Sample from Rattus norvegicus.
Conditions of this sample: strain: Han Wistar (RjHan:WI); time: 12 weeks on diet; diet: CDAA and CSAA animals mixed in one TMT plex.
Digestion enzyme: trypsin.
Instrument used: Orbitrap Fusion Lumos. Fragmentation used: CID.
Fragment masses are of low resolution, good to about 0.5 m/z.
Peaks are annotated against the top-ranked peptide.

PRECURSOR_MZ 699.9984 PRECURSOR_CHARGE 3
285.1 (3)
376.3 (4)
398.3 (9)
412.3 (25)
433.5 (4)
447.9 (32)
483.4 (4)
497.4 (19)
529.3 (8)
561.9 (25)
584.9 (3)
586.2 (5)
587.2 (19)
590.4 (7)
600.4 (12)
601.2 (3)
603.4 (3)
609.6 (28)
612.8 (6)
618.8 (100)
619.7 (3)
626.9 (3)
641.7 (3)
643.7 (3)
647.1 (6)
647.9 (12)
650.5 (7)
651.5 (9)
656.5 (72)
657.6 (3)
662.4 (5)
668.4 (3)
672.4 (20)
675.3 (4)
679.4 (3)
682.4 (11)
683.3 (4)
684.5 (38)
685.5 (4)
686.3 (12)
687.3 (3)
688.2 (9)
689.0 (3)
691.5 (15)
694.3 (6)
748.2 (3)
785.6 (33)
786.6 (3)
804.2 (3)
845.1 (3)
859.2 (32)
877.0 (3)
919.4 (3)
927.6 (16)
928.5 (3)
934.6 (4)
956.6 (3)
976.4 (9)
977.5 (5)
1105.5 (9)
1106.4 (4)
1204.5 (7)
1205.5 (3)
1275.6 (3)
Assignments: 529.3 -> y4 | 919.4 -> y7 | 976.4 -> y8 | 1105.5 -> y9 | 1204.5 -> y10 | 1275.6 -> y11 | 686.3 -> b4 | 412.3 -> b5^2 | 447.9 -> b6^2 | 497.4 -> b7^2 | 561.9 -> b8^2 | 590.4 -> b9^2 | 647.9 -> b10^2 | 785.6 -> b12^2 | 859.2 -> b13^2 | 927.6 -> b14^2 | 618.8 -> b14^3 | 656.5 -> b15^3 | 668.4 -> b4-18 | 687.3 -> b4 isotope | 977.5 -> y8 isotope | 1106.4 -> y9 isotope | 1205.5 -> y10 isotope
Match: (tmt)-QQAEHAVEGDC(cam)DFHIL (99%)
Formula: C87[13C]4H137N24[15N]O30S; Error: -2.6 ppm; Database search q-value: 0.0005; Protein: Alpha-2-HS-glycoprotein (Ahsg, P24090); Position in protein: 104-119; Species: Rattus norvegicus; Specificity: one end was not made by the enzyme; Order not shown by the fragments: Q1-E4, C11-D12